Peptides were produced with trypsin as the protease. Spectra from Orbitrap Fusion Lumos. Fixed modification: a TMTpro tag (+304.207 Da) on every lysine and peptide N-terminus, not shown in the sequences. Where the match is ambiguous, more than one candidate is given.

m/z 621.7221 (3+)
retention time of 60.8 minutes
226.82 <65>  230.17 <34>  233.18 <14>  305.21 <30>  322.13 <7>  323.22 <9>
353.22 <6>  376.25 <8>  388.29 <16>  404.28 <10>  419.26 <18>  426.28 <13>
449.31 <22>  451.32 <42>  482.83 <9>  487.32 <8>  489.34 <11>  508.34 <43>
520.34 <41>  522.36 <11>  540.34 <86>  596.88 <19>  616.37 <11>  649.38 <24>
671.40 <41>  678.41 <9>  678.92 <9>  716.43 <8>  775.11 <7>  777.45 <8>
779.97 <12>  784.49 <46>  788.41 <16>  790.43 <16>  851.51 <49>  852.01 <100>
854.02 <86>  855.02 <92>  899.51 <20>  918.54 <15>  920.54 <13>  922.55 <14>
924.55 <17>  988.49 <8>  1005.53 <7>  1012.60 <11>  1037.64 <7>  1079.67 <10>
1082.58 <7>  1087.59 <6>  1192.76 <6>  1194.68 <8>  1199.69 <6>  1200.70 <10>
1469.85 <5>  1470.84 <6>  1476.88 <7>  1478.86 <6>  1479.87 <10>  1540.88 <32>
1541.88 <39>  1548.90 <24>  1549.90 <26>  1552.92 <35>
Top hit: NKLDLYGK
Certainty: tentative
Lower-ranked matches: NKLDIYGK (tentative)
Mass alone cannot separate the I and L versions.
Observed mass: 1862.144 Da
Fragment assignments for the first candidate:
- 305.21: whole tag
- 419.26: b(1)
- 426.28: b(2)++
- 451.32: y(1)
- 482.83: b(3)++
- 508.34: y(2)
- 540.34: b(4)++
- 596.88: b(5)++
- 671.40: y(3)
- 678.41: b(6)++
- 678.92: b(6)++ 13C
- 784.49: y(4)
- 899.51: y(5)
- 1012.60: y(6)
- 1079.67: b(4)
- 1192.76: b(5)